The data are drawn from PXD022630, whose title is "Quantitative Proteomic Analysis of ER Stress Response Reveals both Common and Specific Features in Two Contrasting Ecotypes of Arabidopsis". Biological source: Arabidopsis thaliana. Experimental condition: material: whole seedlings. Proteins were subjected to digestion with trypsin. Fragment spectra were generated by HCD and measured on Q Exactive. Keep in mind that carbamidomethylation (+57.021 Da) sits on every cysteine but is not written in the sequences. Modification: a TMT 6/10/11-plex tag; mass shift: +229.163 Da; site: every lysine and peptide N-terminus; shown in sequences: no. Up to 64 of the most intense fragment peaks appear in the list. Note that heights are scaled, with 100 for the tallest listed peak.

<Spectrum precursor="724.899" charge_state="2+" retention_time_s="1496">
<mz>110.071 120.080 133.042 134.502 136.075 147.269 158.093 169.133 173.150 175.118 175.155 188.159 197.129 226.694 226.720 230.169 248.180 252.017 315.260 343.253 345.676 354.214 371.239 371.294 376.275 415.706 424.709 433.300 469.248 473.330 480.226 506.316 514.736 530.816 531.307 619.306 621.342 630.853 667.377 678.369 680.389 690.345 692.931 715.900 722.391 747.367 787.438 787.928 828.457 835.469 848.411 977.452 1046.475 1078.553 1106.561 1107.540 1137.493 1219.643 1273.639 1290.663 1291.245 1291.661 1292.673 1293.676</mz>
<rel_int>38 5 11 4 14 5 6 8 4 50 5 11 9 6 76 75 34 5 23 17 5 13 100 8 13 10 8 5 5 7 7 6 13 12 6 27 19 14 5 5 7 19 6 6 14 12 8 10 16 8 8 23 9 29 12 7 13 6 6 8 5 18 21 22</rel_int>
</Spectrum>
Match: IYDTLQDPVR (confident)
PTMs: only the fixed ones
Elemental formula: C62[13C]4H106N15[15N]O20
Calculated monoisotopic mass: 1447.7874 Da
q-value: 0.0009
Fragment matches:
imm Y: 136.08
y1-NH3: 158.09
y1: 175.12
intact tag: 230.17
a1: 315.26
b1: 343.25
y3-NH3: 354.21
y3: 371.24
b2: 506.32
b3: 621.34
precursor-H2O(2+): 715.90
b4: 722.39
y7: 828.46
b5: 835.47
b7: 1078.55